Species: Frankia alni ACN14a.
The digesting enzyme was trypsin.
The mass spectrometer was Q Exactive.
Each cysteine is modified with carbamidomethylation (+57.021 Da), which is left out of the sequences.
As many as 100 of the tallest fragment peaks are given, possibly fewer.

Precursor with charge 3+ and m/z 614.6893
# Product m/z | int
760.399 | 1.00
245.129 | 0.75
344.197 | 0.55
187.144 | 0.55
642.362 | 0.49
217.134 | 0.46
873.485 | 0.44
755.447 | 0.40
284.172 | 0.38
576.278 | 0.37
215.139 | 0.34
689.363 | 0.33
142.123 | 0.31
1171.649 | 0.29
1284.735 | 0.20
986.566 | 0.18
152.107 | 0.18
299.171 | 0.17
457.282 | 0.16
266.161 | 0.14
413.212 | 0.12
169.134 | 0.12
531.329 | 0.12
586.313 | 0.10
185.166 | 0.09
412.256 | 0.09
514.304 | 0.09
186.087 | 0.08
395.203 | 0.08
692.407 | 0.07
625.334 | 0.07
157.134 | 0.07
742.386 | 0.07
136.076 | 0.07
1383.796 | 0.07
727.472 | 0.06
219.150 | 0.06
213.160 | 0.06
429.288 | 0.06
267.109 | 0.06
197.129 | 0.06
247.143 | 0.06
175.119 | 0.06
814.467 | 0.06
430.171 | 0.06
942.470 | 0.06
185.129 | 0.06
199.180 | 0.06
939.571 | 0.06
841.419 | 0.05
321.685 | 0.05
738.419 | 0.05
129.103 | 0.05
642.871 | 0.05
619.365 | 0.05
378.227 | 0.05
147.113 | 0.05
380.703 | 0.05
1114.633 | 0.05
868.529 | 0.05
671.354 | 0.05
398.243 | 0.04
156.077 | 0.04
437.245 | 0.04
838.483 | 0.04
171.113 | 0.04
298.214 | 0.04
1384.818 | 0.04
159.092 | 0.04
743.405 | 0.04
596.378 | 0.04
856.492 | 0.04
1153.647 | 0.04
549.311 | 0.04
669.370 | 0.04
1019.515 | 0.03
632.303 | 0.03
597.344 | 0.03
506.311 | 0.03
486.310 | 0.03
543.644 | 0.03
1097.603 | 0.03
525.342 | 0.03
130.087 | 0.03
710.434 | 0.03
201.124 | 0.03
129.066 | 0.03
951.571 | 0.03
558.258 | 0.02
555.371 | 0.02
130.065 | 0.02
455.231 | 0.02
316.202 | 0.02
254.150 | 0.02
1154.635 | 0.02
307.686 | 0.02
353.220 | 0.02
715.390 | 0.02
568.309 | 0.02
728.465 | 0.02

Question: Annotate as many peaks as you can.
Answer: 147.113 y1 +K, 284.172 y2 +H, 413.212 y3 +E, 576.278 y4 +Y, 689.363 y5 +L, 760.399 y6 +A, 380.703 y6++, 873.485 y7 +I, 437.245 y7++, 986.566 y8 +L, 1114.633 y9 +Q, 1171.649 y10 +G, 1284.735 y11 +L, 642.871 y11++, 1383.796 y12 +V, 692.407 y12++, 814.467 y14++ +PF, 215.139 b2 +LT, 856.492 b8, 129.103 y1-H2O, 130.087 y1-NH3, 266.161 y2-H2O, 395.203 y3-H2O, 671.354 y5-H2O, 742.386 y6-H2O, 1097.603 y9-NH3, 549.311 y9-NH3++, 1153.647 y10-H2O, 1154.635 y10-NH3, 197.129 b2-H2O, 710.434 b7-H2O, 838.483 b8-H2O, 951.571 b9-H2O, 187.144 a2, 157.134 internal IA-CO, 171.113 internal LG, 185.129 internal IA, 185.166 internal VL-CO, 186.087 internal GQ, 213.160 internal VL, 217.134 internal PF-CO, 219.150 internal FV-CO, 245.129 internal PF, 247.143 internal FV, 267.109 internal EH, 298.214 internal LIA, 299.171 internal LGQ, 344.197 internal PFV, 398.243 internal VLGQ, 412.256 internal LGQL, 430.171 internal YEH, 457.282 internal PFVL, 514.304 internal PFVLG, 642.362 internal PFVLGQ, 136.076 immonium Y

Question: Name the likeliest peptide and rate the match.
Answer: LTPFVLGQLIALYEHK (firm)